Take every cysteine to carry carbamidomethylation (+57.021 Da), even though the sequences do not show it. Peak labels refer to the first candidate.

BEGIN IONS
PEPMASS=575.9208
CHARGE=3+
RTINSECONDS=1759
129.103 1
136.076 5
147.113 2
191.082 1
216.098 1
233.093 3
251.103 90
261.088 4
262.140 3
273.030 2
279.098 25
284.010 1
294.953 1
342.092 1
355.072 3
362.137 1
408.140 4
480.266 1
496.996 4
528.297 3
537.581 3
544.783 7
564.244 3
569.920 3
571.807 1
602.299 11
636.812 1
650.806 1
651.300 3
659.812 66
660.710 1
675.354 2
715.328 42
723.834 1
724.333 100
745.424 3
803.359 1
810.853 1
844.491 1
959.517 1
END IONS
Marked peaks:
147.113 y1
262.140 y2
745.424 y6
844.491 y7
959.517 y8
480.266 y8²⁺
544.783 y9²⁺
602.299 y10²⁺
659.812 y11²⁺
724.333 y12²⁺
537.581 y13³⁺
279.098 b2
408.140 b3
129.103 y1-H2O
650.806 y11-H2O²⁺
651.300 y11-NH3²⁺
715.328 y12-H2O²⁺
261.088 b2-H2O
251.103 a2
569.920 p-H2O³⁺
136.076 immonium Y
Candidates:
#1 DYEN[+0.9840]DEDVNKQLDK	99%
Modified residues: deamidation on N4; Chemical formula: C71H108N18O32; Theoretical neutral mass: 1724.7377 Da; Explained intensity: 92%; Bond coverage: 10 of 13; Species: Homo sapiens; Measured neutral mass: 1724.741 Da

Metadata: Derived from Homo sapiens. For digestion, trypsin was used. Fragmentation technique: HCD.